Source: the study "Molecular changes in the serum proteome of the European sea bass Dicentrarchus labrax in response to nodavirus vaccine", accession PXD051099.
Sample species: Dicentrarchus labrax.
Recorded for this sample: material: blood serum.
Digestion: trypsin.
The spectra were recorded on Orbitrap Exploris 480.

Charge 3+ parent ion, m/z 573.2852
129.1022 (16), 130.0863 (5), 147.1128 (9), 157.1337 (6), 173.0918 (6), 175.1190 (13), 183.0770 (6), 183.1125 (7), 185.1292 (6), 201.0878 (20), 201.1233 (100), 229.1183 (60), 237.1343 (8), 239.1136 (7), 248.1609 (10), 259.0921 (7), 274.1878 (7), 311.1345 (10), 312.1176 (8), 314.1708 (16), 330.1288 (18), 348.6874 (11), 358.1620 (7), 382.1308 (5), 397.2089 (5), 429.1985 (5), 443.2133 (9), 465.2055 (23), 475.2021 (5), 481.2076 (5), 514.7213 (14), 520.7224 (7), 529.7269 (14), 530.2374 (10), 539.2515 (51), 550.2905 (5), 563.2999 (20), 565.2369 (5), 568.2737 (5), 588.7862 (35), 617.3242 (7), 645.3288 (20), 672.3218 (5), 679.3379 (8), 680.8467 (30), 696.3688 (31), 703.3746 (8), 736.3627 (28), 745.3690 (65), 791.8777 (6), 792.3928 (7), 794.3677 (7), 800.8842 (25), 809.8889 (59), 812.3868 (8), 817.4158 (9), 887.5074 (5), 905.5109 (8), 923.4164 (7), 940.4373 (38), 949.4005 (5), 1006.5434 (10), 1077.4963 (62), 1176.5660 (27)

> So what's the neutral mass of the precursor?
Result 1716.834 Da; calc: (m/z − 1.00728) × 3.

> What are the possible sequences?
  VEEAIVHEN[Deamidated]YRETK [0.98]

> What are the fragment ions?
129.10	y1-18
130.09	y1-17
147.11	y1
157.13	internal AI-28
173.09	internal EA-28
183.08	internal EA-18
185.13	internal AI
201.09	internal EA
201.12	a2
229.12	b2
237.13	internal VH
248.16	y2
259.09	internal EE
312.12	internal EEA-18
314.17	internal EAI
330.13	internal EEA
348.69	y5^2
358.16	b3
429.20	b4
443.21	internal EEAI
481.21	internal VHEN[Deamidated]
539.25	y8^2
588.79	y9^2
645.33	y10^2
679.34	y5-17
680.85	y11^2
696.37	y5
736.36	y12-18^2
745.37	y12^2
794.37	y6-17
800.88	y13-18^2
809.89	y13^2
923.42	y7-17
940.44	y7
1077.50	y8
1176.57	y9

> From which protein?
trypsin (A0A8C4NXA2), residues 410 to 423 (shared; other genes: 1).